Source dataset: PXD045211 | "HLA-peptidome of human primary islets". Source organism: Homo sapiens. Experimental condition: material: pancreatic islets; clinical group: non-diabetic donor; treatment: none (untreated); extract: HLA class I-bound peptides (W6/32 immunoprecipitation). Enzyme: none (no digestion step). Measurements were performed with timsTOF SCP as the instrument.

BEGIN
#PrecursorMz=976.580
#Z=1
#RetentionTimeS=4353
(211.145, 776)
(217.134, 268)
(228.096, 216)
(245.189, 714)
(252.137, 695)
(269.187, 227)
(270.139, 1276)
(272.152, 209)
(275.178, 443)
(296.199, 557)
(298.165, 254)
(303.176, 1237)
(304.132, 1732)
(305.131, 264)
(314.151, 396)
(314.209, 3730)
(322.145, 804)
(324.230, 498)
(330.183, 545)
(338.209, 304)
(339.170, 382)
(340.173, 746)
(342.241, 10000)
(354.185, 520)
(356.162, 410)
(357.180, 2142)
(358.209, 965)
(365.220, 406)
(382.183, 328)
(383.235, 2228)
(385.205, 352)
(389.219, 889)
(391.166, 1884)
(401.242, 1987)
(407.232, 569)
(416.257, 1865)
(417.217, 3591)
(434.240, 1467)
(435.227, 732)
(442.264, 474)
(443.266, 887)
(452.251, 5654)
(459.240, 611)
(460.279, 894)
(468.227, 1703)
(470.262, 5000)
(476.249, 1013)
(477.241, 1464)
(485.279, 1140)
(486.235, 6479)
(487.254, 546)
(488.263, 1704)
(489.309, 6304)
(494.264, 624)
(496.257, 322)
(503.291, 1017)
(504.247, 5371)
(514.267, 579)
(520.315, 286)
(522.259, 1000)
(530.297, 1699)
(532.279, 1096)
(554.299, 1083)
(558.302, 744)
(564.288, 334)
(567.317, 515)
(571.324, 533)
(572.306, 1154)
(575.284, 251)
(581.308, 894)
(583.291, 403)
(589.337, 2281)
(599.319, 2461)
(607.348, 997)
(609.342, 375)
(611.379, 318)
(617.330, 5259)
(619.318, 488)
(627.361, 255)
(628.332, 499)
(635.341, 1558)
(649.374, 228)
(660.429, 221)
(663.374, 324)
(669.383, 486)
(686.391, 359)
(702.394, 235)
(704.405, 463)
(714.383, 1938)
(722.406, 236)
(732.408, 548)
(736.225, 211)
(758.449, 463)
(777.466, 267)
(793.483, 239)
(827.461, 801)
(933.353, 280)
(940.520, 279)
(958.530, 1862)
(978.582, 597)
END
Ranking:
  SLISSFPLL, probability 99%
Chemical formula: C47H77N9O13
Calculated monoisotopic mass: 975.5641 Da
Explained intensity: 38%
Observed mass: 975.573 Da
Order taken from the database: S1-I3
Matched peaks:
- 245.19: y2
- 304.13: internal SSF-H2O
- 305.13: internal SSF-H2O+i
- 314.21: b3
- 322.15: internal SSF
- 324.23: y3-H2O
- 342.24: y3
- 358.21: internal FPL
- 383.24: b4-H2O
- 401.24: b4
- 435.23: internal ISSF
- 470.26: b5-H2O
- 489.31: y4
- 607.35: a6
- 617.33: b6-H2O
- 635.34: b6
- 663.37: y6
- 714.38: b7-H2O
- 758.45: y7-H2O
- 827.46: b8-H2O